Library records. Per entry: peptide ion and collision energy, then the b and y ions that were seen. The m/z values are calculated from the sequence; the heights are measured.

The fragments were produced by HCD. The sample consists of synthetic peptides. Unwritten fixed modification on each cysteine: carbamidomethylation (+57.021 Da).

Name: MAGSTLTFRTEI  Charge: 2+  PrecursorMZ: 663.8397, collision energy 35
132.102 <6> "y1"
203.085 <62> "b2"
260.106 <38> "b3"
518.293 <12> "y4"
665.362 <36> "y5"
766.409 <100> "y6"
879.493 <79> "y7"
980.541 <43> "y8"
1067.573 <19> "y9"
1124.595 <83> "y10"
1195.632 <32> "y11"

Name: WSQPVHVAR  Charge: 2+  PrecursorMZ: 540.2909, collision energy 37
175.119 <14> "y1"
241.645 <10> "y4(2+)"
246.156 <10> "y2"
274.119 <9> "b2"
291.180 <2> "y5(2+)"
339.706 <10> "y6(2+)"
345.224 <13> "y3"
402.177 <2> "b3"
447.251 <1> "y8(2+)"
482.283 <20> "y4"
581.352 <10> "y5"
678.405 <100> "y6"
806.463 <11> "y7"
893.495 <24> "y8"
905.463 <1> "b8"

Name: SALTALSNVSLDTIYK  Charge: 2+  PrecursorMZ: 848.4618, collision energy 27
147.113 <40> "y1"
159.076 <14> "b2"
272.160 <32> "b3"
310.176 <21> "y2"
373.208 <27> "b4"
423.260 <9> "y3"
444.245 <33> "b5"
524.308 <10> "y4"
557.329 <12> "b6"
626.843 <6> "y11(2+)"
639.335 <13> "y5"
752.419 <15> "y6"
839.451 <95> "y7"
857.473 <14> "b9"
938.519 <32> "y8"
1052.562 <35> "y9"
1139.594 <100> "y10"
1252.678 <58> "y11"
1323.715 <35> "y12"
1424.763 <21> "y13"

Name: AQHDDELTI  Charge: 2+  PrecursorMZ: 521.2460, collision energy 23
132.102 <51> "y1"
233.150 <73> "y2"
346.234 <3> "y3"
348.633 <3> "b6(2+)"
405.175 <7> "b7(2+)"
455.699 <48> "b8(2+)"
567.216 <5> "b5"
696.258 <25> "b6"
809.342 <100> "b7"
910.390 <60> "b8"

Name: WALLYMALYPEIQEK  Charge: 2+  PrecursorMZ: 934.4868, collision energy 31
147.113 <3> "y1"
258.124 <80> "b2"
276.155 <6> "y2"
371.208 <53> "b3"
404.214 <14> "y3"
484.292 <8> "b4"
517.298 <17> "y4"
646.341 <3> "y5"
647.355 <6> "b5"
743.393 <100> "y6"
778.396 <4> "b6"
849.433 <4> "b7"
906.457 <44> "y7"
962.517 <2> "b8"
1019.541 <18> "y8"
1090.578 <24> "y9"
1221.618 <24> "y10"
1222.633 <13> "b10"
1384.682 <20> "y11"
1497.766 <6> "y12"
1610.850 <3> "y13"

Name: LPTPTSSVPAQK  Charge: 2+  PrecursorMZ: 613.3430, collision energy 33
147.113 <13> "y1"
211.144 <39> "b2"
275.171 <8> "y2"
312.192 <28> "b3"
346.208 <5> "y3"
443.261 <100> "y4"
457.751 <79> "y9(2+)"
508.275 <14> "y10(2+)"
510.292 <1> "b5"
542.330 <6> "y5"
556.801 <16> "y11(2+)"
597.324 <1> "b6"
629.362 <10> "y6"
684.356 <1> "b7"
716.394 <21> "y7"
783.425 <7> "b8"
817.441 <16> "y8"
914.494 <70> "y9"
951.515 <3> "b10"
1015.542 <20> "y10"
1079.573 <1> "b11"
1112.595 <3> "y11"

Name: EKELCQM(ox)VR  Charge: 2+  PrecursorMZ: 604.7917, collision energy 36
175.119 <42> "y1"
258.145 <28> "b2"
274.187 <22> "y2"
355.160 <6> "y5(2+)"
387.187 <59> "b3"
411.702 <1> "y6(2+)"
421.223 <19> "y3"
500.271 <8> "b4"
540.270 <25> "y8(2+)"
549.281 <37> "y4"
709.312 <100> "y5"
822.396 <84> "y6"
951.439 <89> "y7"
1079.534 <1> "y8"

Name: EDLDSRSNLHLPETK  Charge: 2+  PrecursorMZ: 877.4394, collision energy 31
248.160 <21> "y2"
474.256 <100> "y4"
584.273 <9> "b10(2+)"
587.340 <5> "y5"
640.815 <8> "b11(2+)"
641.349 <19> "y11(2+)"
724.399 <4> "y6"
755.405 <9> "y13(2+)"
804.387 <3> "b14(2+)"
1030.480 <8> "b9"
1167.539 <17> "b10"
1280.623 <50> "b11"

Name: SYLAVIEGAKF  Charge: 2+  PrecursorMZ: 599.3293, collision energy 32
166.086 <9> "y1"
251.103 <100> "b2"
294.181 <27> "y2"
332.687 <1> "y6(2+)"
364.187 <47> "b3"
365.218 <3> "y3"
382.221 <1> "y7(2+)"
422.240 <26> "y4"
435.224 <22> "b4"
474.282 <1> "y9(2+)"
534.292 <7> "b5"
551.282 <24> "y5"
647.376 <1> "b6"
664.366 <32> "y6"
763.435 <29> "y7"
776.419 <1> "b7"
834.472 <47> "y8"
904.477 <1> "b9"
947.556 <34> "y9"
1110.619 <1> "y10"